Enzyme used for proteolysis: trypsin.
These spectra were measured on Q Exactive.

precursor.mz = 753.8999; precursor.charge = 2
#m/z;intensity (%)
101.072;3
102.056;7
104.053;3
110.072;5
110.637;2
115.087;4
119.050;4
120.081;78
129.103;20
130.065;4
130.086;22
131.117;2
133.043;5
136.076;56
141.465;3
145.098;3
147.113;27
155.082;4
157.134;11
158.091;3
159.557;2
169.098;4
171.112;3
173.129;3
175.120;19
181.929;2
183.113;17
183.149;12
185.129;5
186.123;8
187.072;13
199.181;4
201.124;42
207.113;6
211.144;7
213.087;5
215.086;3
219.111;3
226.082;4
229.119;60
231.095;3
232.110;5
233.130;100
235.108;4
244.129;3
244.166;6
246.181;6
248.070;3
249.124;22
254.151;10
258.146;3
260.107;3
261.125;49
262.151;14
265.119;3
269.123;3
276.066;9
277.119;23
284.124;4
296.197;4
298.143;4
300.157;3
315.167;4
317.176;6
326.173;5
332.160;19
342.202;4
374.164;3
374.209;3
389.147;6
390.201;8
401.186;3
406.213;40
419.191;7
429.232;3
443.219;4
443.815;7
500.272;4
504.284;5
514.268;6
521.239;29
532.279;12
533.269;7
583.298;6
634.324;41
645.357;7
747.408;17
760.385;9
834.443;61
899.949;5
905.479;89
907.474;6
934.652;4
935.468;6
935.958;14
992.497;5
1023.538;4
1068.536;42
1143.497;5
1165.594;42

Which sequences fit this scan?
LDLPYASLLDC[+57.0215]VK
Conf.: confident

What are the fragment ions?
{"233.130": "internal PY-CO", "905.479": "y8", "834.443": "y7", "229.119": "b2", "136.076": "immonium Y", "261.125": "internal PY", "201.124": "a2", "1165.594": "y10", "1068.536": "y9", "634.324": "y5", "406.213": "y3", "521.239": "y4", "147.113": "y1", "130.086": "y1-NH3", "129.103": "y1-H2O", "332.160": "internal PYA", "747.408": "y6", "183.149": "internal LP-CO", "532.279": "internal PYASL", "760.385": "b7", "276.066": "internal DC[+57.0215]", "645.357": "internal PYASLL", "211.144": "internal LP", "419.191": "internal PYAS", "389.147": "internal LDC[+57.0215]", "207.113": "internal YA-CO", "583.298": "y10²⁺", "246.181": "y2", "326.173": "internal DLP", "133.043": "immonium C(cam)", "232.110": "internal C[+57.0215]V-CO", "342.202": "b3", "235.108": "internal YA", "429.232": "internal SLLD", "248.070": "internal DC[+57.0215]-CO", "374.209": "y6²⁺", "260.107": "internal C[+57.0215]V"}

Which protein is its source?
Solute-binding protein family 5 domain-containing protein (HMPREF9195_01998, A0AA87TE60, Treponema medium), residues 123 to 135.